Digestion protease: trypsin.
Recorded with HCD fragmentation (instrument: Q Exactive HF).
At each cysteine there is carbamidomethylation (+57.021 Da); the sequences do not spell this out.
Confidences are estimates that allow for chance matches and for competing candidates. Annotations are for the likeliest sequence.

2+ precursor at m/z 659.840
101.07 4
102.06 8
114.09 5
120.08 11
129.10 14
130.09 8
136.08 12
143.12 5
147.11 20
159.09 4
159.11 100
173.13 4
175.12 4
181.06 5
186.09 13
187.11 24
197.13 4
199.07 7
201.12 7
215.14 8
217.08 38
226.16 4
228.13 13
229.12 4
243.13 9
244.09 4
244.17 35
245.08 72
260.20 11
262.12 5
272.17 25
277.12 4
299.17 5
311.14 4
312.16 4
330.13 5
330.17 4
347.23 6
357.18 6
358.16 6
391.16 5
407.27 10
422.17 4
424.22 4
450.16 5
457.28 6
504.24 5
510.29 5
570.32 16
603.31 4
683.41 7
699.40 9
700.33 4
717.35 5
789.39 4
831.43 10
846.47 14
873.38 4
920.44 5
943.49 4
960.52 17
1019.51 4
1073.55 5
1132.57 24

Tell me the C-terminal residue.
K, lysine.

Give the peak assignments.
y1+ +K = 147.11, y2+ +I = 260.20, y3+ +F = 407.27, y4+ +Y = 570.32, y5+ +I = 683.41, y6+ +Y = 846.47, y7+ +N = 960.52, y9+ +GD = 1132.57, b2+ +SV = 187.11, y1-H2O+ = 129.10, y1-NH3+ = 130.09, y7-NH3+ = 943.49, a2+ = 159.11, internal IYF = 424.22, internal GDNY = 450.16, immonium F = 120.08, immonium Y = 136.08

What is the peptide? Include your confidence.
SVGDNYIYFIK 99%

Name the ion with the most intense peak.
m/z 159.11 is due to a2+, that is, the first 2 residues (SV), charge 1+, minus CO.

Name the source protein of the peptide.
Amine oxidase (LOC116308551, A0A6P8J5B0, Actinia tenebrosa), residues 116 to 126.

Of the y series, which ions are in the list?
y1, y2, y3, y4, y5, y6, y7 and y9.

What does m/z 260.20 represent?
At m/z 260.20 the ion is y2+, which denotes the last 2 residues (IK), charge 1+.